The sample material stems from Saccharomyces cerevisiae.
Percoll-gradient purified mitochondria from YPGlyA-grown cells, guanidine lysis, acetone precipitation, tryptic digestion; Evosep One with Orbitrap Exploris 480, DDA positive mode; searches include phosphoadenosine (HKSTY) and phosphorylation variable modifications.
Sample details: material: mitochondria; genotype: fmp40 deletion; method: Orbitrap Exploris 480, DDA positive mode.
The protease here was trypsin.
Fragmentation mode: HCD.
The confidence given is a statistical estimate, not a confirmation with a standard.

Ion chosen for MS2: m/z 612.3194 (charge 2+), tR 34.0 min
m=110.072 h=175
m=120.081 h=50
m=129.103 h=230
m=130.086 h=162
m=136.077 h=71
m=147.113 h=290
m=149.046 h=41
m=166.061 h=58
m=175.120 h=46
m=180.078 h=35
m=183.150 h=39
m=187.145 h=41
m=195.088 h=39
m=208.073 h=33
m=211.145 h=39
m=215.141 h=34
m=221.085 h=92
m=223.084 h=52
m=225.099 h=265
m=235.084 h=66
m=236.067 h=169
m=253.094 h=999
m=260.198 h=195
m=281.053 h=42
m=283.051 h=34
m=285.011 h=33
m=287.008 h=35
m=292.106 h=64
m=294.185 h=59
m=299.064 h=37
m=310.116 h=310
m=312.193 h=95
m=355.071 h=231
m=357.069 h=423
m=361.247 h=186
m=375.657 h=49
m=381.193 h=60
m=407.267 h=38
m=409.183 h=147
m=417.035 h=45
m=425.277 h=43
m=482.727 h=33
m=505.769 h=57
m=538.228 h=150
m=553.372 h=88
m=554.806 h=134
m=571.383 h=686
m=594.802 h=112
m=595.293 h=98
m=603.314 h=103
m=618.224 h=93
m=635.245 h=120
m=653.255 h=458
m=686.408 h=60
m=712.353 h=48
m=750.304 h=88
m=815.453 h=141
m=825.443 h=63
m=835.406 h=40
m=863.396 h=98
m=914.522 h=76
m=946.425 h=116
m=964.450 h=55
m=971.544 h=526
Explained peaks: y1 147.113; y2 260.198; y3 361.247; y5 571.383; y6 686.408; y7 815.453; y8 914.522; y9 971.544; y10++ 554.806; b2 253.094; b3 310.116; b4 409.183; b5 538.228; b6 653.255; b7 750.304; b7++ 375.657; b8 863.396; b9 964.450; b9++ 482.727; y1-H2O 129.103; y1-NH3 130.086; y5-H2O 553.372; b2-H2O 235.084; b3-H2O 292.106; b6-H2O 635.245; b9-H2O 946.425; a2 225.099; prec-H2O++ 603.314; internal PL-CO 183.150; internal LT-CO 187.145; internal HG 195.088; internal PL 211.145; internal LT 215.141; internal PLT-H2O 294.185; internal PLT 312.193; internal PLTL 425.277; immonium H 110.072
Proposed peptide: DHGVEDPLTLK
Assignment confidence: very strong
Modifications: none; Calculated monoisotopic mass: 1222.6194 Da; Matched intensity: 75%; Protein: Small ribosomal subunit protein uS17m (MRPS17, Q03246); Organism: Saccharomyces cerevisiae; Measured neutral mass: 1222.624 Da